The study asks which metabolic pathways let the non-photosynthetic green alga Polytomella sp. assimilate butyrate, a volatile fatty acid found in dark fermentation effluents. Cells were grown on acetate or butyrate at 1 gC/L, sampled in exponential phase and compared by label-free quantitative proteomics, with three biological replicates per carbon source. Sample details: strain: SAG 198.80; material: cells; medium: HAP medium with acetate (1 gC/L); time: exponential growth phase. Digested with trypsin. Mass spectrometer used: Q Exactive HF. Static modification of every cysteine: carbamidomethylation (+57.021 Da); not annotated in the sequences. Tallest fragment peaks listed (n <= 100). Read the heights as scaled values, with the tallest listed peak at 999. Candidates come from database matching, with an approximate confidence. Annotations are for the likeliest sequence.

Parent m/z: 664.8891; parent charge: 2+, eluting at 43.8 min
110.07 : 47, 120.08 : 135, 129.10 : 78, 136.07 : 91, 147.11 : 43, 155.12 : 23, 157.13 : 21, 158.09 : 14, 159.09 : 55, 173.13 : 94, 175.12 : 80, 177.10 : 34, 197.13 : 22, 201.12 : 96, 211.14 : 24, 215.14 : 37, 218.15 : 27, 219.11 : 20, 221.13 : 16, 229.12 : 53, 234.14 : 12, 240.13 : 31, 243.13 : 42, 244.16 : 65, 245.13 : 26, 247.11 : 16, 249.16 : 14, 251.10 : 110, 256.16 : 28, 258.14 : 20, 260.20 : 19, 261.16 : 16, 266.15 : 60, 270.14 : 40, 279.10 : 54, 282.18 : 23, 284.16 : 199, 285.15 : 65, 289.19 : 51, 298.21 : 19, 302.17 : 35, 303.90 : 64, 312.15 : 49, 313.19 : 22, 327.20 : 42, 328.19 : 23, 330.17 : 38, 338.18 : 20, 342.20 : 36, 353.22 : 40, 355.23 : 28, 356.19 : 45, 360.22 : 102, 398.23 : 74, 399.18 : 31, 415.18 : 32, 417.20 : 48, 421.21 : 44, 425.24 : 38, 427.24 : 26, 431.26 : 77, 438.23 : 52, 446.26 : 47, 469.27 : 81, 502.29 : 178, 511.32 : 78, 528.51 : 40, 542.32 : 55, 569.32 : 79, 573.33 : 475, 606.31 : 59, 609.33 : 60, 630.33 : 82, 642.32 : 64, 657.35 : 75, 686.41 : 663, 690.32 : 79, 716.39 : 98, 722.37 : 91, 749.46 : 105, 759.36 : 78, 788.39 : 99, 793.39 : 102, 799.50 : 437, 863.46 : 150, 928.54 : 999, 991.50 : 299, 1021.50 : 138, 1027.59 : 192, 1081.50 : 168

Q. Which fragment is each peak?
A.
| m/z | ion |
|---|---|
| 147.11 | y1 +K |
| 218.15 | y2 +A |
| 289.19 | y3 +A |
| 360.22 | y4 +A |
| 431.26 | y5 +A |
| 502.29 | y6 +A |
| 573.33 | y7 +A |
| 686.41 | y8 +L |
| 799.50 | y9 +I |
| 928.54 | y10 +E |
| 201.12 | b2 +LS |
| 302.17 | b3 +T |
| 129.10 | y1-H2O |
| 284.16 | b3-H2O |
| 173.13 | a2 |
| 215.14 | internal EI-CO |
| 229.12 | internal VE |
| 243.13 | internal EI |
| 256.16 | internal LAA |
| 285.15 | internal AAAA |
| 298.21 | internal ILA |
| 312.15 | internal TVE-H2O |
| 327.20 | internal LAAA |
| 330.17 | internal TVE |
| 342.20 | internal VEI |
| 417.20 | internal STVE |

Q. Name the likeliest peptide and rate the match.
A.
1. LSTVEILAAAAAAK - 0.99

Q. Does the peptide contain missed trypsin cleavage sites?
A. No site was missed.